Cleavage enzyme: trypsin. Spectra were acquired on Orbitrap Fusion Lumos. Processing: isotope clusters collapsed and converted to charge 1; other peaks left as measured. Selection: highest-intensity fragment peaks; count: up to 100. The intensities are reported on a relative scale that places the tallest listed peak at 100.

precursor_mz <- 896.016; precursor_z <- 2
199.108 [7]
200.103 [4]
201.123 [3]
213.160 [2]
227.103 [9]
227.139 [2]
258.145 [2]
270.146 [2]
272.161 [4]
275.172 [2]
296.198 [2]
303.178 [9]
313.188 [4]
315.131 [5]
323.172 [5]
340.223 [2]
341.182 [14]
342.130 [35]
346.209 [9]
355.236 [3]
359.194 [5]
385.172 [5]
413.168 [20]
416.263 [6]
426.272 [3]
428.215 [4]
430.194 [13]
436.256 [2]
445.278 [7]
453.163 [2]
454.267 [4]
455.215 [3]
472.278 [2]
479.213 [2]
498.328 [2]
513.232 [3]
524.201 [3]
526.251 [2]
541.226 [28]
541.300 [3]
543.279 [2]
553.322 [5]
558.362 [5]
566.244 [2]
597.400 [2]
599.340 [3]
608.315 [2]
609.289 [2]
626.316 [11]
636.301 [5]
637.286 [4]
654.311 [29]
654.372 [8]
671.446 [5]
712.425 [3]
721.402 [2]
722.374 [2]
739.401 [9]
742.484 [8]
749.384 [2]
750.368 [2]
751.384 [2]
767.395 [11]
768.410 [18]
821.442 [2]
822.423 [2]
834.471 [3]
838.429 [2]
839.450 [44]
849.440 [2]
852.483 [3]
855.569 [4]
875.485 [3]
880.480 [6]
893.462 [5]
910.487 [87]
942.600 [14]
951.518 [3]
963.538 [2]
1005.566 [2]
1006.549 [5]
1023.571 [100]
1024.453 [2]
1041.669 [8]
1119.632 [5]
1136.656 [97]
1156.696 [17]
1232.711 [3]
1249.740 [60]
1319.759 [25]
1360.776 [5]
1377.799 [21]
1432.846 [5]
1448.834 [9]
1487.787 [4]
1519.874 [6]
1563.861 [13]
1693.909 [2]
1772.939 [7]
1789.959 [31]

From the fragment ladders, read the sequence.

The precursor at m/z 896.016, charge 2+, has a neutral mass of 1790.017 Da.

From a start of water plus a proton (19.018), the y ions read from the C-terminal end:
y2 275.172: +256.154 = possibly K + Q (order not shown)
y3 346.209: +71.037 = A
y4 445.278: +99.069 = V
y5 558.362: +113.084 = L/I
y6 671.446: +113.084 = L/I
y7 742.484: +71.038 = A
y8 855.569: +113.085 = L/I
y9 942.600: +87.031 = S
y10 1041.669: +99.069 = V
y11 1156.696: +115.027 = D
y12 1319.759: +163.063 = Y
y13 1432.846: +113.087 = L/I
y14 1519.874: +87.028 = S
Subtracting the last y ion from MH+: 271.15 = a gap, not read here

b ions: N-terminus first, starting mass one proton (1.007):
b? 272.161: +271.154 = a gap, not read here
b? 359.194: +87.033 = S
b? 472.278: +113.084 = L/I
b? 750.368: +278.090 = possibly D + Y, or F + M, or M + M(+15.99) (order not shown)
b? 849.440: +99.072 = V

From these steps alone: <gap 271.154>SLYDVSLALLVA<gap 256.154>. I and L are not distinguished.

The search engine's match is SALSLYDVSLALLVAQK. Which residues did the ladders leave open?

SAL weighs 271.153, for the gap of 271.154.
QK weighs 256.154, for the gap of 256.154.
Calculated mass 1790.019 Da; observed 1790.017 Da.

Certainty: near certain, 99%
Marked peaks:
275.172 y2
346.209 y3
445.278 y4
558.362 y5
671.446 y6
742.484 y7
855.569 y8
942.600 y9
1041.669 y10
1156.696 y11
1319.759 y12
1432.846 y13
1519.874 y14
272.161 b3
359.194 b4
472.278 b5
750.368 b7
849.440 b8
258.145 y2-NH3
341.182 b4-H2O
454.267 b5-H2O
722.374 a7
821.442 a8